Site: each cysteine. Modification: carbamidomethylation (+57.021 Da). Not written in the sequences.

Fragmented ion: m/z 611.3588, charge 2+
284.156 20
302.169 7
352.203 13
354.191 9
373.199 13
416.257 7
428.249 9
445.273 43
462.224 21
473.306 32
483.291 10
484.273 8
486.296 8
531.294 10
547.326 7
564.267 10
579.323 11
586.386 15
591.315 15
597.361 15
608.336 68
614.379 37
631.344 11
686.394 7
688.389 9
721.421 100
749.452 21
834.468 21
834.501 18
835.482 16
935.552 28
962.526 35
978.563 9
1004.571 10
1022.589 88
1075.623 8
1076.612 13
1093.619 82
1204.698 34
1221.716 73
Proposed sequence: KASTLLYGQLK
Match confidence: very strong
Theoretical neutral mass: 1220.7129 Da
Protein: DnaJ homolog subfamily C member 10 (Dnajc10, Q9DC23)
Protein's organism: Mus musculus
Order taken from the database: none
Marked peaks: [(721.421, "y6"), (1022.589, "y9"), (1093.619, "y10"), (1221.716, "precursor"), (608.336, "y5"), (445.273, "y4"), (614.379, "b6"), (962.526, "b9"), (935.552, "y8"), (834.468, "b8"), (834.501, "y7"), (586.386, "a6"), (591.315, "y5-NH3"), (597.361, "b6-NH3"), (1076.612, "y10-NH3"), (1004.571, "y9-H2O"), (483.291, "b5-H2O"), (428.249, "y4-NH3"), (484.273, "b5-NH3"), (1075.623, "b10"), (302.169, "int. STL")]

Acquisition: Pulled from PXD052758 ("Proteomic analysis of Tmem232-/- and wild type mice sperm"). The sample material stems from Mus musculus. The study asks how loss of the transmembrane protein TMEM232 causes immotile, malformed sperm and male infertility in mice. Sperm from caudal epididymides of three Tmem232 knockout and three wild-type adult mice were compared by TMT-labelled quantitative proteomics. Sample conditions: material: sperm from caudal epididymis; time: 8 weeks old; multiplexed genotypes: Tmem232 knockout and wild type. Proteins were subjected to digestion with trypsin. Recorded on timsTOF Pro. Multiply charged fragments may be listed at their singly charged m/z, since the data were charge-deconvoluted.